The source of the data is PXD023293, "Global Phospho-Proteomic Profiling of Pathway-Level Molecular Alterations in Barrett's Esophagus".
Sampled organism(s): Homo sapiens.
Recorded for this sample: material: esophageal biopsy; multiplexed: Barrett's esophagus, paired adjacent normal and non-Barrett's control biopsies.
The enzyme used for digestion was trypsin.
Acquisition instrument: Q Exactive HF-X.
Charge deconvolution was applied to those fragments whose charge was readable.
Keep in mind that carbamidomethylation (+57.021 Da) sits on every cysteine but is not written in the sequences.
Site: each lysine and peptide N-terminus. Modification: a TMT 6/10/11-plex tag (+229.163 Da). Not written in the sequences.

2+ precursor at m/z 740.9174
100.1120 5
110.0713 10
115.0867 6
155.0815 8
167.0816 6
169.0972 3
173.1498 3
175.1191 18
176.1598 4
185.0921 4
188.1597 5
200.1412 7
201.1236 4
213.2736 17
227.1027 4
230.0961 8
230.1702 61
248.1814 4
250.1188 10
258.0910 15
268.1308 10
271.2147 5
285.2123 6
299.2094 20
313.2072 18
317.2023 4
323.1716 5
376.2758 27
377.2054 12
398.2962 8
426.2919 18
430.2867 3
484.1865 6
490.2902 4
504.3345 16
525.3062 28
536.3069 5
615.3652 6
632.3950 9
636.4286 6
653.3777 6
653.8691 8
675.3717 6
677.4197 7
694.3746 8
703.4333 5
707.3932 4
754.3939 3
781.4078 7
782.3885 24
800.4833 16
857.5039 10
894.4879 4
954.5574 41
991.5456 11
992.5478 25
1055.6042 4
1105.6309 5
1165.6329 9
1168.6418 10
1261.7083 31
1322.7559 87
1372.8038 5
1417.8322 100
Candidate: M[+15.9949]LPISGTCK
Estimated confidence: 90%
Could also be: none in contention
Mods: oxidation on M1; Molecular formula: C58[13C]8H115N13[15N]2O18S2; Mass error: +0.5 ppm; Matched intensity: 19%; Bonds covered: 7 of 8; Measured neutral mass: 1479.820 Da; Order taken from the database: G6-T7
Fragment annotation:
100.1120 5 ?
110.0713 10 ?
115.0867 6 ?
155.0815 8 ?
167.0816 6 ?
169.0972 3 ?
173.1498 3 ?
175.1191 18 ?
176.1598 4 ?
185.0921 4 ?
188.1597 5 ?
200.1412 7 ?
201.1236 4 ?
213.2736 17 ?
227.1027 4 ?
230.0961 8 ?
230.1702 61 intact tag
248.1814 4 ?
250.1188 10 ?
258.0910 15 ?
268.1308 10 ?
271.2147 5 ?
285.2123 6 ?
299.2094 20 ?
313.2072 18 ?
317.2023 4 ?
323.1716 5 ?
376.2758 27 y1
377.2054 12 b1
398.2962 8 ?
426.2919 18 b2-CH4SO
430.2867 3 ?
484.1865 6 ?
490.2902 4 b2
504.3345 16 ?
525.3062 28 ?
536.3069 5 y2
615.3652 6 ?
632.3950 9 ?
636.4286 6 b4-CH4SO
653.3777 6 ?
653.8691 8 ?
675.3717 6 ?
677.4197 7 ?
694.3746 8 y4
703.4333 5 ?
707.3932 4 ?
754.3939 3 ?
781.4078 7 y5
782.3885 24 ?
800.4833 16 ?
857.5039 10 ?
894.4879 4 y6
954.5574 41 ?
991.5456 11 y7
992.5478 25 ?
1055.6042 4 ?
1105.6309 5 ?
1165.6329 9 ?
1168.6418 10 ?
1261.7083 31 ?
1322.7559 87 ?
1372.8038 5 ?
1417.8322 100 ?